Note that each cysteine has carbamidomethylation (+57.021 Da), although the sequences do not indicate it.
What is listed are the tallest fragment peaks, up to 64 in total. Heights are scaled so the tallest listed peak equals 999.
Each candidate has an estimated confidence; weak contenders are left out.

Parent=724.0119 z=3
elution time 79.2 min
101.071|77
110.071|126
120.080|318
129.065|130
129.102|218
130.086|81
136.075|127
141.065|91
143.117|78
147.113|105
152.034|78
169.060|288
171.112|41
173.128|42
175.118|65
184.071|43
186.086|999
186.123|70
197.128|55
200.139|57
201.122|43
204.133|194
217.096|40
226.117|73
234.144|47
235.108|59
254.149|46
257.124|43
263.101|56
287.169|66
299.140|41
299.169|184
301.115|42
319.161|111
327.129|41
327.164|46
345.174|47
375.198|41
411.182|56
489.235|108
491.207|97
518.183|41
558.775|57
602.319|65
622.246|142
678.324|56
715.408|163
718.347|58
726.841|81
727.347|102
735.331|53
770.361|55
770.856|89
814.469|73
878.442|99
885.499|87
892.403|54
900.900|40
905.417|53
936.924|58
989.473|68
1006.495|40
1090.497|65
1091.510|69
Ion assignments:
y1: 147.113
y2: 204.133
y3: 319.161
y5: 491.207
y6: 622.246
y7: 735.331
y13^2: 678.324
y14^2: 726.841
y15^2: 770.361
b2: 186.086
b3: 299.169
b7: 718.347
y1-18: 129.102
y1-17: 130.086
y2-18: 186.123
y17-17^2: 892.403
b2-17: 169.060
int GI-28: 143.117
int GI: 171.112
int FS-18: 217.096
int PQ: 226.117
int FS: 235.108
imm(Q): 101.071
imm(H): 110.071
imm(F): 120.080
y14^2+i: 727.347
y15^2+i: 770.856
Match: GQIANFSPQHGQGIIMGDDGK [99%]
PTMs: none; Formula: C92H144N28O31S; Calculated monoisotopic mass: 2169.0273 Da; Error: -6.2 ppm; Intensity explained: 62%; Bonds covered: 11 of 20; Neutral mass: 2169.014 Da; Residues whose order the peaks leave open: G1-Q2, A4-F6, Q9-I14, G17-D18
Likely interfering peptide: FDDNAAVLLNNNK, 2+, precursor 724.36. Ions: b2 263.101, y3 375.198, y4 489.235, y5 602.319, y6 715.408, y7 814.469

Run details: Protease used: trypsin. Instrument = Q Exactive; fragmentation = HCD.